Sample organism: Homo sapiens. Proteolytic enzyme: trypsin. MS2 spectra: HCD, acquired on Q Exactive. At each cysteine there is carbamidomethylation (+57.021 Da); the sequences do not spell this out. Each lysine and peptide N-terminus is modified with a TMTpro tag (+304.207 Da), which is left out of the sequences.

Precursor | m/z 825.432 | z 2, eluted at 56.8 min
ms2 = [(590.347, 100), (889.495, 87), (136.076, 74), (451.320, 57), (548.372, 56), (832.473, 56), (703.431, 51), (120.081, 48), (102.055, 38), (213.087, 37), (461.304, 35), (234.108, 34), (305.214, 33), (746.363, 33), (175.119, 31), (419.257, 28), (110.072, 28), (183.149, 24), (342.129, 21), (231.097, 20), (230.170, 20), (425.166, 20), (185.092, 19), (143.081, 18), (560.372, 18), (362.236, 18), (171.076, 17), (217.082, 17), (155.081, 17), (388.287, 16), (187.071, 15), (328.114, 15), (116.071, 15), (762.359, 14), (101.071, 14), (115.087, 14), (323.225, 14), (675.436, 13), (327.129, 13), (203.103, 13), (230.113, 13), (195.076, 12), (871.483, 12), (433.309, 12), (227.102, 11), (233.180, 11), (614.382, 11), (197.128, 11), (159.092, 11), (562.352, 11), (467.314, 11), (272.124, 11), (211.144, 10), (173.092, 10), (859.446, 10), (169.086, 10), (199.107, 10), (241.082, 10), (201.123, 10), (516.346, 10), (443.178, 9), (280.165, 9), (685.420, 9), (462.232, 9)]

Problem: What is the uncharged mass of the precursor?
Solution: That works out to 1648.849 Da: (m/z − 1.00728) × 2.

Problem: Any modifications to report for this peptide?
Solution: None.

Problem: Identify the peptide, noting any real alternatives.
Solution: {"GVEIEGPLSTETN": 0.99}

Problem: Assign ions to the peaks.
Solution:
E immonium 102.055
y2-NH3+ 217.082
y2+ 234.108
cleaved tag 305.214
b1+ 362.236
a2+ 433.309
b2+ 461.304
a3+ 562.352
b3+ 590.347
a4+ 675.436
b4-H2O+ 685.420
b4+ 703.431
b5+ 832.473
b6-H2O+ 871.483
b6+ 889.495

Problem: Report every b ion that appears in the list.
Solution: b1, b2, b3, b4, b5 and b6.

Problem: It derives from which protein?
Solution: Proteasome subunit beta type-4 (PSMB4, P28070), residues 241 to 253.

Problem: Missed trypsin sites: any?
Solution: No site was missed.